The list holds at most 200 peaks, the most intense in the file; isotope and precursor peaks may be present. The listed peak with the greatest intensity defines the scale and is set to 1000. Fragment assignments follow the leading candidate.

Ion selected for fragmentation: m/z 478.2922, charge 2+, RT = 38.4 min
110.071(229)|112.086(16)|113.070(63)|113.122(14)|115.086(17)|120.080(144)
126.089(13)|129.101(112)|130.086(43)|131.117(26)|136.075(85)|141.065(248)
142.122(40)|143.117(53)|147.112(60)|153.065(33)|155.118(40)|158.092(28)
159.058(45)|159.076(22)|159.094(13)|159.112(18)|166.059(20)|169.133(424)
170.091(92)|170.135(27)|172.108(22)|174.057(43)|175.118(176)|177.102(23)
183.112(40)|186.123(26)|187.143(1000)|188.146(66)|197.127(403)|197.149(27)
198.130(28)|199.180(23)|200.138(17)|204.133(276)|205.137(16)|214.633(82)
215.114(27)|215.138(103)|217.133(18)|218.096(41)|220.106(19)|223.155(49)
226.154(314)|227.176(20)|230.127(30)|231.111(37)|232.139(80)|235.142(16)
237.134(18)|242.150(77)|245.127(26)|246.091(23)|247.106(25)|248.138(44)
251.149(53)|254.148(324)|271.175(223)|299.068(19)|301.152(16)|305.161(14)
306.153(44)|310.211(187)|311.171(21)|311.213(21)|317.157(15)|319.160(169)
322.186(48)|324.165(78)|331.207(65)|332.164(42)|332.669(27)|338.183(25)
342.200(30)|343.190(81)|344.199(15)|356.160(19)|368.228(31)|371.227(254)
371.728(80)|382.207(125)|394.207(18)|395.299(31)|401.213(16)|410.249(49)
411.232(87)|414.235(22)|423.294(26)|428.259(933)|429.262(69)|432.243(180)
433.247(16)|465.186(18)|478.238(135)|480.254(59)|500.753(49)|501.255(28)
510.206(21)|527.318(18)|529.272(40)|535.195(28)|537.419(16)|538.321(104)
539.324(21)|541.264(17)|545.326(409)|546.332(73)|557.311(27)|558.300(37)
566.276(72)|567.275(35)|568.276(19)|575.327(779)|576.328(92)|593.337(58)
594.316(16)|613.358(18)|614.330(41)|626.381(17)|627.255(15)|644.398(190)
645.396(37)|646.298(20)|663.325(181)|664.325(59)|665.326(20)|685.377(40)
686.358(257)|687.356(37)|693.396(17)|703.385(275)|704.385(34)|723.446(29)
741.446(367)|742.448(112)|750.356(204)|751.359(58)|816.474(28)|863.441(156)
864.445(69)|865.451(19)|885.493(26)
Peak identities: y1 at 147.112, y2 at 204.133, y3 at 319.160, y4 at 432.243, y5 at 545.326, y6 at 644.398, y7 at 741.446, y7++ at 371.227, b2 at 215.138, y1-H2O at 129.101, y1-NH3 at 130.086, y2-H2O at 186.123, y3-H2O at 301.152, y4-H2O at 414.235, y5-H2O at 527.318, y6-H2O at 626.381, b2-H2O at 197.127, a2 at 187.143, int IPV at 310.211, int ILD at 342.200, int IPVI at 423.294, int PVILD at 538.321, a2 M+1 at 188.146, b2-H2O M+1 at 198.130, y2 M+1 at 205.137, int IPV M+1 at 311.213, y7++ M+1 at 371.728, y4 M+1 at 433.247, int PVILD M+1 at 539.324, y5 M+1 at 546.332, y6 M+1 at 645.396, y7 M+1 at 742.448
Assignment: TIPVILDGK
Estimated probability: 99%
Chemical formula: C44H78N10O13
Calculated monoisotopic mass: 954.5750 Da
Cleavages seen: 7 of 8
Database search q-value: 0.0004
From protein: ATP-dependent RNA helicase DDX54 (DDX54, Q8TDD1)
Observed mass: 954.570 Da
Order not fixed by the main ion series: T1-I2

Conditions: Species: Homo sapiens. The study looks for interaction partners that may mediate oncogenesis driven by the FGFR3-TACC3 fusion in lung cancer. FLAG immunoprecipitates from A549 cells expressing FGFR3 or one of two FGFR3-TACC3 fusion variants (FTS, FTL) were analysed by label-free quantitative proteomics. Recorded for this sample: strain: A549; material: cell lysate immunoprecipitate; genotype: FGFR3 overexpression; extract: anti-FLAG immunoprecipitation. Enzymatic digestion was performed using trypsin. Instrument: Orbitrap Exploris 480, HCD.